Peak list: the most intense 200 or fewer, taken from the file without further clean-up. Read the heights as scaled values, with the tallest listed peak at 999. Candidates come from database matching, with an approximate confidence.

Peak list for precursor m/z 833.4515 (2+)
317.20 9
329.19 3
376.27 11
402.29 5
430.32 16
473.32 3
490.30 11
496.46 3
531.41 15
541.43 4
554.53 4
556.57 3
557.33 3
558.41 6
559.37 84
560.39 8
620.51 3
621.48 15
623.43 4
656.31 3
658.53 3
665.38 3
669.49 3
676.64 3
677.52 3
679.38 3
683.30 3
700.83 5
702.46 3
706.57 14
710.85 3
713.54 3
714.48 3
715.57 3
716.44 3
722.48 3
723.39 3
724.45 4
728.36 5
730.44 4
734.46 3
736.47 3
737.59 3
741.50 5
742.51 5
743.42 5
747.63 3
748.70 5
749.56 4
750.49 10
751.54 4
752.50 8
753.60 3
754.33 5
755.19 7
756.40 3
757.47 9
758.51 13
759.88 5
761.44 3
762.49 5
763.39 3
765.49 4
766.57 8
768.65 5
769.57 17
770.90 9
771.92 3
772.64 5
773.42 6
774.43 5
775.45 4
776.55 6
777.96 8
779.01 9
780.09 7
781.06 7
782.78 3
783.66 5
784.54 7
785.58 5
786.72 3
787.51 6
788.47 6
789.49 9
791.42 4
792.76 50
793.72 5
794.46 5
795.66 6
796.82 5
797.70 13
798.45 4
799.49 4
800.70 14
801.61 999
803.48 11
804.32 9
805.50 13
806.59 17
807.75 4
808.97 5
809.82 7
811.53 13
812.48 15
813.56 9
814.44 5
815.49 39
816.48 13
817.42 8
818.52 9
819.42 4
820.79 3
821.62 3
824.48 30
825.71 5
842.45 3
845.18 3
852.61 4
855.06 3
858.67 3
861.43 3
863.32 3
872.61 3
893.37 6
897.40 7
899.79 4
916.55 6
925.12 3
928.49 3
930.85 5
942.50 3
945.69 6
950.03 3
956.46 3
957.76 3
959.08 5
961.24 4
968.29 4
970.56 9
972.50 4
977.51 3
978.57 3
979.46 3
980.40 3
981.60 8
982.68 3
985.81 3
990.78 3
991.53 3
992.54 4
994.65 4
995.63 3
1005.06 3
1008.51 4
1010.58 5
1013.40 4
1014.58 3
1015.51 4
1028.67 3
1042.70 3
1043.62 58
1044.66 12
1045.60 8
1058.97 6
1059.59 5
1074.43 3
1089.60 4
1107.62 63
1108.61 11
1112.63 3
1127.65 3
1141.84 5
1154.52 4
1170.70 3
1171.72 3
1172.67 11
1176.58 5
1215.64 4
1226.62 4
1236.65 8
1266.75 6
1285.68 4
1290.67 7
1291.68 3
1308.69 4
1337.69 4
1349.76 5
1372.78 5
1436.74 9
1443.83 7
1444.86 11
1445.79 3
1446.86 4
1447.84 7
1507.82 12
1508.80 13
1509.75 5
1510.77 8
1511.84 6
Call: [+229.1629]-SLEPLM[+15.9949]EMNK[+229.1629], probability 85% or [+229.1629]-SLEPLMEM[+15.9949]NK[+229.1629], probability 5%
PTMs: a TMT 6/10/11-plex tag on the N-terminus, oxidation on M6 and a TMT 6/10/11-plex tag on K10; Theoretical neutral mass: 1664.8883 Da; Mass error: +0.1 ppm; Matched intensity: 8%; Neutral mass: 1664.888 Da
Assigned peaks for the leading candidate: 559.37 b3; 560.39 b3 M+1; 824.48 p-H2O(2+); 1107.62 y7; 1108.61 y7 M+1

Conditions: Species of origin: Mus musculus. Enzymatic digestion was performed using trypsin. Instrument and fragmentation method: Orbitrap Fusion Lumos, CID. The fragment scans are low resolution (about ±0.5 m/z).